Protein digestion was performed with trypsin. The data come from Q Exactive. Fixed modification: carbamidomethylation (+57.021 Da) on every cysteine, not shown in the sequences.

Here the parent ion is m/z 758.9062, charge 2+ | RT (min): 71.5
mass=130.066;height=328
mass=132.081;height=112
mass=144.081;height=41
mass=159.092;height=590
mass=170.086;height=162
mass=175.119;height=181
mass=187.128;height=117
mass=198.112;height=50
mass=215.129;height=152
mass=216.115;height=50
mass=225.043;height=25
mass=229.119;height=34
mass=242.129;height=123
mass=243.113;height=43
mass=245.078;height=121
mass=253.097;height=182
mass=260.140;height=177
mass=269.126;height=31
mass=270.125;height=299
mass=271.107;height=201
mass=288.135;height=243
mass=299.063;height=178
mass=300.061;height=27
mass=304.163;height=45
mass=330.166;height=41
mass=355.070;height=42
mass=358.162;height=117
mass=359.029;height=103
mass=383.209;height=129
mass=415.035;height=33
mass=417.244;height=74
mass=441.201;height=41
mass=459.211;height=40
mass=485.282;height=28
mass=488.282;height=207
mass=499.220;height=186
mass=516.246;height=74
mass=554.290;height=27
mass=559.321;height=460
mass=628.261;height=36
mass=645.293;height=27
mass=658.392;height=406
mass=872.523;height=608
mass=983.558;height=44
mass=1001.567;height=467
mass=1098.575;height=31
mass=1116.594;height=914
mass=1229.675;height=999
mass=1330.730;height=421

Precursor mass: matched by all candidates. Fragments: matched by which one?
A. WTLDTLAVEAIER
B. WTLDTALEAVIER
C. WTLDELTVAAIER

(C)
Matched b and y ions stand at 10 for A, 9 for B and 14 for C.

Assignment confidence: near certain
Explained peaks:
159.092,immonium W
175.119,y1+
229.119,internal-LD
245.078,internal-DE
260.140,a2+
270.125,b2-H2O+
288.135,b2+
304.163,y2+
330.166,internal-TLD
358.162,internal-LDE
383.209,b3-H2O+
417.244,y3+
459.211,internal-TLDE
488.282,y4+
516.246,b4+
559.321,y5+
645.293,b5+
658.392,y6+
872.523,y8+
983.558,y9-H2O+
1001.567,y9+
1098.575,y10-H2O+
1116.594,y10+
1229.675,y11+
1330.730,y12+